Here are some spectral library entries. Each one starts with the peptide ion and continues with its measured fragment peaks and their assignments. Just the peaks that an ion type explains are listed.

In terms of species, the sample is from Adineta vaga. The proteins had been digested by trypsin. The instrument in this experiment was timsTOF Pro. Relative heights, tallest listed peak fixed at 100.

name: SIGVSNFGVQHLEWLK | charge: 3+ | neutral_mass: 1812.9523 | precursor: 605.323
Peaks
(201.123,6) <b2+>
(260.199,13) <y2+>
(357.214,11) <b4+>
(446.277,29) <y3+>
(555.309,4) <y9++>
(557.302,5) <y4-H2O+>
(575.321,28) <y4+>
(628.843,26) <y10++>
(685.865,9) <y11++>
(687.354,5) <b7-H2O+>
(688.404,26) <y5+>
(720.869,28) <y12-NH3++>
(729.383,79) <y12++>
(729.884,87) <y12++ M+1>
(770.409,4) <y13-NH3++>
(778.912,11) <y13++>
(798.419,6) <y14-H2O++>
(798.914,18) <y14-NH3++>
(807.426,100) <y14++>
(825.461,29) <y6+>
(953.519,41) <y7+>
(1109.613,35) <y9+>
(1256.682,4) <y10+>
$$$$
Conf.: very strong, 99%

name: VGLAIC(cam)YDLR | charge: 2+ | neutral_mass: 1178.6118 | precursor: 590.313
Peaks
(270.179,8) <b3+>
(288.203,32) <y2+>
(313.225,4) <a4+>
(323.208,2) <b4-H2O+>
(341.220,16) <b4+>
(403.232,8) <y3+>
(420.210,3) <y6++>
(426.308,6) <a5+>
(436.293,3) <b5-H2O+>
(439.130,3) <C(cam)YD internal>
(454.308,2) <b5+>
(512.276,3) <y8++>
(532.270,4) <y9-NH3++>
(566.294,23) <y4+>
(581.318,5) <parent-H2O++>
(709.299,3) <y5-NH3+>
(726.323,100) <y5+>
(839.409,92) <y6+>
(910.444,67) <y7+>
(1023.531,7) <y8+>
(1080.552,22) <y9+>
$$$$
Conf.: very strong, 99%

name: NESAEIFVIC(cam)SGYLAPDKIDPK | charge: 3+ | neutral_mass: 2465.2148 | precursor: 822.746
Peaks
(226.082,18) <b2-H2O+>
(244.092,15) <b2+>
(244.165,28) <y2+>
(313.113,20) <b3-H2O+>
(331.124,15) <b3+>
(384.150,20) <b4-H2O+>
(402.163,11) <b4+>
(531.205,45) <b5+>
(569.292,13) <PDKID internal>
(627.263,27) <b6-NH3+>
(644.287,33) <b6+>
(732.371,12) <y13++>
(788.906,39) <y14++>
(812.455,48) <y7+>
(838.434,20) <y15++>
(883.490,17) <y8+>
(911.973,82) <y16++>
(968.515,27) <y17++>
(969.020,47) <y17++ M+1>
(1033.044,20) <y18++>
(1033.542,29) <y18++ M+1>
(1068.555,38) <y19++>
(1112.074,100) <y20++>
$$$$
Conf.: very strong, 99%

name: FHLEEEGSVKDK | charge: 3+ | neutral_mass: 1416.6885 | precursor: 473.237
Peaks
(251.152,7) <HL internal>
(257.141,13) <a2+>
(262.141,18) <y2+>
(274.104,8) <EGS internal>
(285.135,77) <b2+>
(288.672,5) <y5++>
(319.654,5) <b5-H2O++>
(362.186,10) <HLE-H2O internal>
(372.178,9) <LEE internal>
(372.696,11) <y7-H2O++>
(373.205,10) <y3-NH3+>
(380.194,10) <HLE internal>
(390.238,48) <y3+>
(398.221,43) <b3+>
(424.217,32) <y11+++>
(430.232,10) <SVKD internal>
(437.219,5) <y8-H2O++>
(467.235,5) <parent-H2O+++>
(489.304,38) <y4+>
(501.743,9) <y9-H2O++>
(509.237,33) <HLEE internal>
(527.261,79) <b4+>
(567.289,22) <y10++>
(576.336,55) <y5+>
(615.342,7) <y6-H2O+>
(627.295,5) <b11-H2O++>
(627.800,6) <b11-H2O++ M+1>
(628.310,12) <a5+>
(633.357,100) <y6+>
(635.819,14) <y11++>
(638.288,11) <b5-H2O+>
(656.305,74) <b5+>
(744.383,15) <y7-H2O+>
(757.357,8) <a6+>
(762.400,40) <y7+>
(785.349,17) <b6+>
(824.356,5) <b7-H2O+>
(842.366,17) <b7+>
(873.433,12) <y8-H2O+>
(874.436,14) <y8-H2O+ M+1>
(891.442,30) <y8+>
(911.394,8) <b8-H2O+>
(1002.472,9) <y9-H2O+>
(1020.490,14) <y9+>
$$$$
Conf.: very strong, 99%